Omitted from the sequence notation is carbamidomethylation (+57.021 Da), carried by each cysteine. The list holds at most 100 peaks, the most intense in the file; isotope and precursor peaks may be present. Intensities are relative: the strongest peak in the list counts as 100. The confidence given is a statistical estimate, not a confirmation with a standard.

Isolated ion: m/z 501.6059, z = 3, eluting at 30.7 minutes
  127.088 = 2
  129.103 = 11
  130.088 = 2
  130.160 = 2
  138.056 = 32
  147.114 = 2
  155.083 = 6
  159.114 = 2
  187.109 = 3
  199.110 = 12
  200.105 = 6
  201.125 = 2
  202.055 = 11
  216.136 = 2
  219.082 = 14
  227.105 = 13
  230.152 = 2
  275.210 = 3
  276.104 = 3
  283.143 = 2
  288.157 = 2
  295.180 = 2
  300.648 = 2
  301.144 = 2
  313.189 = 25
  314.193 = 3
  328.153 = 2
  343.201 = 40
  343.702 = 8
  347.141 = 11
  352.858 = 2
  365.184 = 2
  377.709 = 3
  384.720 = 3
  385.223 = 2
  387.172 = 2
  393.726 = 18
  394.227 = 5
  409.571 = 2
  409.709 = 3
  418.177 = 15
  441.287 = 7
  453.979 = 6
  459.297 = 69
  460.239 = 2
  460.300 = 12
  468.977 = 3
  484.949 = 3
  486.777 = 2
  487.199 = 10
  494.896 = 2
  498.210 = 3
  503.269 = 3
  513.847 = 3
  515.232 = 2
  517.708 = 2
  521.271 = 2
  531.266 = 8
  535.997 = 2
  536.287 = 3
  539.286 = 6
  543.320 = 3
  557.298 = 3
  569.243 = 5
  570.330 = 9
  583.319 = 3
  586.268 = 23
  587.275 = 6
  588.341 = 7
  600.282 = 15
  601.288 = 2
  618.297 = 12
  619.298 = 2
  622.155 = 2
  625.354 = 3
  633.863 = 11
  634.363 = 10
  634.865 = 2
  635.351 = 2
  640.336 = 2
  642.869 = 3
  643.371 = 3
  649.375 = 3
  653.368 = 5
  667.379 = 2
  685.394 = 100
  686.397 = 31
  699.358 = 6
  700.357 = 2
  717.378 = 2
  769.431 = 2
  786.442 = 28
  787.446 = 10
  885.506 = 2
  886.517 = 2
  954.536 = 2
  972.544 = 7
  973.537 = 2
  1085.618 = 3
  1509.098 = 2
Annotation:
ion	m/z
y1	147.114
y2	275.210
y4	459.297
y4++	230.152
y5	588.341
y6	685.394
y6++	343.201
y7	786.442
y7++	393.726
y8	885.506
y9	972.544
y9++	486.777
y10++	543.320
y12++	642.869
b2	219.082
b3	347.141
b4	418.177
b5	531.266
b6	618.297
y1-H2O	129.103
y1-NH3	130.088
y4-H2O	441.287
y5-H2O	570.330
y6-H2O	667.379
y7-H2O++	384.720
y9-H2O	954.536
y12-H2O++	633.863
b2-CH4SO	155.083
b3-CH4SO	283.143
b6-H2O	600.282
b7-CH4SO	653.368
b7-H2O	699.358
a5	503.269
internal SV-CO	159.114
internal SV	187.109
internal TP	199.110
internal QA	200.105
internal LS	201.125
internal SK	216.136
internal PE	227.105
internal M[Oxidation]Q	276.104
internal SVT	288.157
internal QAL	313.189
internal TPE	328.153
internal PEPSK	539.286
internal QAL iso1	314.193
y6++ iso1	343.702
y7-H2O++ iso1	385.223
y7++ iso1	394.227
y4 iso1	460.300
b6-H2O iso1	601.288
b6 iso1	619.298
y12-H2O++ iso1	634.363
y12-H2O++ iso2	634.865
y12++ iso1	643.371
y6 iso1	686.397
b7-H2O iso1	700.357
y7 iso1	787.446
y8 iso1	886.517
Best hit: AM[Oxidation]QALSVTPEPSKK, 99%
Calculated monoisotopic mass: 1501.7810 Da; Explained intensity: 78%; Protein's organism: Homo sapiens; Stretches of unproven order: A1-M2, P11-S12

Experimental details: The sample derives from Homo sapiens. Fragmentation technique: HCD.